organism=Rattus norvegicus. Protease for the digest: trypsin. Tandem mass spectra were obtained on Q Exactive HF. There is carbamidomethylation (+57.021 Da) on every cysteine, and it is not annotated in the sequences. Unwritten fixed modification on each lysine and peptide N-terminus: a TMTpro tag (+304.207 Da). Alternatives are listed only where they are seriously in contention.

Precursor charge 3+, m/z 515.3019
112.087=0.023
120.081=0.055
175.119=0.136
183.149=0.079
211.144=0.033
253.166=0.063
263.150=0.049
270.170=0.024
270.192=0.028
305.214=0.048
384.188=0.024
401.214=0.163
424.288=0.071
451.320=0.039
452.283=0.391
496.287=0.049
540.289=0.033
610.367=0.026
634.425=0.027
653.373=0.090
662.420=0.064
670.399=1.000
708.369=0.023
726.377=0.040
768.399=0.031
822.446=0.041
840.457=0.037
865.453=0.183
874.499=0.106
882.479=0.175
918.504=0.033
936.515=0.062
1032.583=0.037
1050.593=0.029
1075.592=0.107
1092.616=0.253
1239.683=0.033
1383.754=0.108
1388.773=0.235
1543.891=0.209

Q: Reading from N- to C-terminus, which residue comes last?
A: Arginine (R)

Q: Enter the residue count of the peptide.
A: Residues: 10.

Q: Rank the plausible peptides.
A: FPIPDLRPER [99%]

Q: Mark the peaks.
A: y1 175.119, y3 401.214, y5 670.399, y7 882.479, y9 1092.616, b1 452.283, b3 662.420, b5 874.499, y3-NH3 384.188, y4-NH3 540.289, y5-NH3 653.373, y6-NH3 768.399, y7-NH3 865.453, y9-NH3 1075.592, a1 424.288, a3 634.425, precursor 1543.891, int(PI-CO) 183.149, int(PI) 211.144, int(LR) 270.192, int(LRPE) 496.287, int(PDLRPE) 708.369, Imm-R-NH3 112.087, Imm-F 120.081, tag ion 305.214

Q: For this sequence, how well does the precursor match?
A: The calculated value is m/z 515.3020, and the resulting error is -0.3 ppm.